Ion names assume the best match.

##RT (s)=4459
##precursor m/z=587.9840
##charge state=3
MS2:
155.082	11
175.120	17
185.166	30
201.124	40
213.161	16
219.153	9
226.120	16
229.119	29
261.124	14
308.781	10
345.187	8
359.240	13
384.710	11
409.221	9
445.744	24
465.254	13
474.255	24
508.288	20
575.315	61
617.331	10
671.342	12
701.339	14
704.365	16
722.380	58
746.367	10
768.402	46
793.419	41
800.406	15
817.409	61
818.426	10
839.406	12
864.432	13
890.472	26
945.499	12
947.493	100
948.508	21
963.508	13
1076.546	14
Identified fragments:
  617.331 y5
  746.367 y6
  817.409 y7
  945.499 y8
  575.315 b5
  704.365 b6
  409.221 b7^2
  800.406 b7-NH3
Candidate: KGEIFELKAELNNEK - 90%
Monoisotopic mass: 1760.9309 Da | Precursor error: -0.4 ppm | Explained intensity: 22% | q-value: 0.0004 | From protein: AP-2 complex subunit beta (Ap2b1, Q9DBG3) | Location: 12-26 | Precursor neutral mass: 1760.930 Da | Order not shown by the fragments: K1-F5, L11-K15
Another precursor seems to contribute: VEGPAFTDAIR (2+), giving y1 175.120, b2 229.119, y3 359.240, y6 722.380, y7 793.419, y8 890.472, y9 947.493

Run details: The sample originates from Mus musculus. Protease used: trypsin. The instrument was Orbitrap Exploris 480, and the fragmentation method was HCD.